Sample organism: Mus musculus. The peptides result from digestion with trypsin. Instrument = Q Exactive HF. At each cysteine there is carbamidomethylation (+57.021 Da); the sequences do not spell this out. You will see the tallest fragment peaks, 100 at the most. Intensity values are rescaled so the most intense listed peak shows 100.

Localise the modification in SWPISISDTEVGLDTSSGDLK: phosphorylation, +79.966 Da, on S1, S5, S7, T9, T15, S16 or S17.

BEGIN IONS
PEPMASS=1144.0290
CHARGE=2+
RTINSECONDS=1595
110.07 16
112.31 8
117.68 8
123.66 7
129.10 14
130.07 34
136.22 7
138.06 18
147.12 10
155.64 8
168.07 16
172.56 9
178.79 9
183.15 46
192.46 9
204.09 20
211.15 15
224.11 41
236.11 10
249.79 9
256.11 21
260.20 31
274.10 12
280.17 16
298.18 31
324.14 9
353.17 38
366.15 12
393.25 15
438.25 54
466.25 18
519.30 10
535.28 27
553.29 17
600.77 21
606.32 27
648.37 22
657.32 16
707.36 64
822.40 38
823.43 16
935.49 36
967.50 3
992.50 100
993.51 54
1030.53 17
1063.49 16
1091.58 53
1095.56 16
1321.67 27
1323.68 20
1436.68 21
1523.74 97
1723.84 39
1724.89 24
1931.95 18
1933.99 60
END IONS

Modification at S1 explains y19²⁺ at 967.50, y17 at 1723.84 and y19 at 1933.99; modification at S5 does not. Ion evidence (y15 at 1523.74, y17 at 1723.84 and y19 at 1933.99) fits S1, not S7. y15 at 1523.74, y17 at 1723.84 and y19 at 1933.99 can be explained by S1 but not by T9. It is on S1, making the peptide S[+79.9663]WPISISDTEVGLDTSSGDLK.

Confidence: 99%
Annotation: 129.10 y1-H2O | 147.12 y1 | 183.15 internal PI-CO | 211.15 internal PI | 256.11 b2-H3PO4 | 260.20 y2 | 280.17 internal PIS-H2O | 298.18 internal PIS | 353.17 b3-H3PO4 | 466.25 b4-H3PO4 | 519.30 y5 | 553.29 b5-H3PO4 | 606.32 y6 | 707.36 y7 | 822.40 y8 | 935.49 y9 | 967.50 y19²⁺ | 992.50 y10 | 1091.58 y11 | 1321.67 y13 | 1436.68 y14 | 1523.74 y15 | 1723.84 y17 | 1933.99 y19